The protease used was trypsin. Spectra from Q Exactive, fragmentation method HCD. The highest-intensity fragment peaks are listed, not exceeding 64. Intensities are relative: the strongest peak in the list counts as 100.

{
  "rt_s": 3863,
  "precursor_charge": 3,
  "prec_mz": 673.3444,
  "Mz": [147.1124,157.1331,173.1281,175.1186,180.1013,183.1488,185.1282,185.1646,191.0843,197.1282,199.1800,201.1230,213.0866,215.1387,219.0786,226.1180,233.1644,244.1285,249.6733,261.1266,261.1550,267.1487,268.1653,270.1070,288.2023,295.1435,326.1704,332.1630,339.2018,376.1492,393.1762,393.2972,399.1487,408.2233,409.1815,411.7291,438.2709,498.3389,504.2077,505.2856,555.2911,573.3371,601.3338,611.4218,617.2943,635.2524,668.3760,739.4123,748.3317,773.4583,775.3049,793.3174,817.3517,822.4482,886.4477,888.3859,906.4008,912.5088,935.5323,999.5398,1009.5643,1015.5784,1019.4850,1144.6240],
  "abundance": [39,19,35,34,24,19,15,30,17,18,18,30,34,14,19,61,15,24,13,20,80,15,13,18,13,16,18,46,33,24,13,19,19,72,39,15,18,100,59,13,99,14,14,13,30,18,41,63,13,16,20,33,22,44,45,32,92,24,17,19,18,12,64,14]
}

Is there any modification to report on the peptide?
No, none to report.

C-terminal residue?
K, lysine.

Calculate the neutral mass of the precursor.
2017.011 Da, where the mass equals 3 times (m/z − 1.00728).

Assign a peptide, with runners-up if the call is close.
IPDYQMSALLMAIYFNK, probability 0.99

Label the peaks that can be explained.
906.40 = b8, 261.16 = y2, 408.22 = y3, 1019.49 = b9, 504.21 = PDYQ internal, 886.45 = y7, 147.11 = y1, 888.39 = b8-H2O, 617.29 = b5, 244.13 = y2-NH3, 376.15 = PDY internal, 817.35 = b7-H2O, 999.54 = y8, 183.15 = a2, 635.25 = PDYQM internal, 326.17 = b3, 748.33 = b6